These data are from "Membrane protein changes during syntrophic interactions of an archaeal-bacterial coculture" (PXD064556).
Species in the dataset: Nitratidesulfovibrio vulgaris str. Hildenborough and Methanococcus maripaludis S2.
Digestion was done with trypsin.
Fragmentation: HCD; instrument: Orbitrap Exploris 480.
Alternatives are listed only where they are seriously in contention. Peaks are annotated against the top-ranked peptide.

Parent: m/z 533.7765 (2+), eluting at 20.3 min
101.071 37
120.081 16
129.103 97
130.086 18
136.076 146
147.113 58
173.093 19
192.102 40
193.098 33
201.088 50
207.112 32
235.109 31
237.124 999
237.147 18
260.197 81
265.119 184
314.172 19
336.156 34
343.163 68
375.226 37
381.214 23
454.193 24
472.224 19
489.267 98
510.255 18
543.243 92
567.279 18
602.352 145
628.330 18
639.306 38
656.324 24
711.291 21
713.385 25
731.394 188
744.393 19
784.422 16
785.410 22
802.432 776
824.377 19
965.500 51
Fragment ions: 147.113 is y1, 260.197 is y2, 375.226 is y3, 489.267 is y4, 602.352 is y5, 731.394 is y6, 802.432 is y7, 965.500 is y8, 265.119 is b2, 336.156 is b3, 129.103 is y1-H2O, 130.086 is y1-NH3, 713.385 is y6-H2O, 784.422 is y7-H2O, 785.410 is y7-NH3, 237.124 is a2, 173.093 is int AE-CO, 201.088 is int AE, 207.112 is int YA-CO, 235.109 is int YA, 314.172 is int AEI, 343.163 is int IND, 136.076 is immonium Y
Ranking:
1. TYAEINDLK, secure, 99%
Elemental formula: C47H75N11O17
Precursor error: +3.9 ppm
Intensity explained: 87%
Bond coverage: 8 of 8
Organism: Methanococcus maripaludis